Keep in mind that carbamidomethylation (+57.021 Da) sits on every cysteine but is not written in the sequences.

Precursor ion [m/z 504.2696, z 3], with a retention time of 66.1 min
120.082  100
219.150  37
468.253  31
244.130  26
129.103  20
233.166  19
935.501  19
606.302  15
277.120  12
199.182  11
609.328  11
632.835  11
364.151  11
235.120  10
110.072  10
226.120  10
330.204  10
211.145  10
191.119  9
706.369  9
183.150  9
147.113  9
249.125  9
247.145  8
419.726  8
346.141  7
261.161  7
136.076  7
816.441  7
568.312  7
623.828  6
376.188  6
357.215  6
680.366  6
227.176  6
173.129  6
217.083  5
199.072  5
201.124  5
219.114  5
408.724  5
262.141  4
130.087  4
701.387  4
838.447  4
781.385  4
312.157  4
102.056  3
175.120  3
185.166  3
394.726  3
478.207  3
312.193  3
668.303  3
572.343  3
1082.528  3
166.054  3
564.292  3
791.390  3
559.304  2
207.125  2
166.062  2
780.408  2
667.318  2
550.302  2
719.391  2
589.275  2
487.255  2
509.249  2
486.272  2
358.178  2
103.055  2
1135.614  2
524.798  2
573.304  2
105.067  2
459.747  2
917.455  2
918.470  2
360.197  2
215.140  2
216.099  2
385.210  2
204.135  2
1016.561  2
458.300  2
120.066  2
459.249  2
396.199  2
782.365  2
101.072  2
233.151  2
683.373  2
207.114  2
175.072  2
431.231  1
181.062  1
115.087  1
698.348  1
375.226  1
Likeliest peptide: VFQ[+0.9840]SLPHENKPLT
Probability correct: 0.99
PTMs: deamidation on Q3
Backbone bonds with an ion: 12 of 12
Protein's organism: Homo sapiens
Precursor neutral mass: 1509.787 Da
Order not shown by the fragments: none
Annotated peaks: 120.08: imm. F | 219.15: a(2) | 468.25: y(8)²⁺ | 935.50: y(8) | 606.30: internal PHENK | 277.12: internal FQ[+0.9840] | 632.84: y(11)²⁺ | 364.15: internal FQ[+0.9840]S | 235.12: internal PH | 110.07: imm. H | 330.20: y(3) | 211.15: internal LP | 706.37: y(12)²⁺ | 183.15: internal LP-CO | 249.13: internal FQ[+0.9840]-CO | 247.15: b(2) | 419.73: y(7)²⁺ | 346.14: internal FQ[+0.9840]S-H2O | 568.31: y(10)²⁺ | 623.83: y(11)-H2O²⁺ | 376.19: b(3) | 173.13: internal SL-CO | 217.08: internal Q[+0.9840]S | 199.07: internal Q[+0.9840]S-H2O | 201.12: internal SL | 701.39: y(6) | 838.45: y(7) | 102.06: y(1)-H2O | 478.21: internal PHEN | 312.19: y(3)-H2O | 572.34: y(5) | 559.30: y(10)-H2O²⁺ | 207.13: internal PH-CO | 509.25: internal HENK | 358.18: b(3)-H2O | 1135.61: y(10) | 524.80: y(9)²⁺ | 459.75: y(8)-H2O²⁺+i | 918.47: y(8)-NH3 | 215.14: y(2)-H2O | 458.30: y(4) | 120.07: y(1) | 459.25: y(8)-H2O²⁺ | 233.15: y(2) | 683.37: y(6)-H2O

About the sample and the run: Sample origin: Homo sapiens. The sample: material: saliva; clinical group: healthy; fraction: 4. The method of fragmentation was HCD.